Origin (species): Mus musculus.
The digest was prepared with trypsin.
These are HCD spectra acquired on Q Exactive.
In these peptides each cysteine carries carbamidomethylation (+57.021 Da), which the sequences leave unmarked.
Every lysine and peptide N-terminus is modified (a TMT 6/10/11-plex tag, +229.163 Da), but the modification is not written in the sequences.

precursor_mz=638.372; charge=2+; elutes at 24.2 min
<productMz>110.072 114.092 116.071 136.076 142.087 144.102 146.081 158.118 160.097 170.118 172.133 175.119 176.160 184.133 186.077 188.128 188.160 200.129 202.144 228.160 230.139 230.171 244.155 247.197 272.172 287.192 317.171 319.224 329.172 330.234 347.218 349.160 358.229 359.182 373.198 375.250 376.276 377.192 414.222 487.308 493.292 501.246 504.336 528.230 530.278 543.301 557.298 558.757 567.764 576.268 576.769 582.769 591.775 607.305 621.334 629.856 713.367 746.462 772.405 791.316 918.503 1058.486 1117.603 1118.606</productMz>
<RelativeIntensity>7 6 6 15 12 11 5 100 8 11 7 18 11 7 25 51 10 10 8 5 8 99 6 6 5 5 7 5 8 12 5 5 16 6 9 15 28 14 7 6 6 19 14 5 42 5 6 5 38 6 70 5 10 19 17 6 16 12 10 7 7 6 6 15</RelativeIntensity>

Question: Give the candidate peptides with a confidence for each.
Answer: QGDLEQK, high, 95%

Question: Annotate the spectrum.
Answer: 230.171 (tag ion); 530.278 (b3); 376.276 (y1); 358.229 (b1); 504.336 (y2); 330.234 (a1); 746.462 (y4); 772.405 (b5); 918.503 (y6); 487.308 (y2-NH3); 629.856 (precursor-NH3++)

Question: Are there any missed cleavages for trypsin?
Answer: No.

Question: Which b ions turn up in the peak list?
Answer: b1, b3 and b5.

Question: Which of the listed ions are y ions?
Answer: y1, y2, y4 and y6.

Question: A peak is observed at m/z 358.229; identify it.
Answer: The signal at m/z 358.229 is annotated b1: the first residue (Q), charge 1+.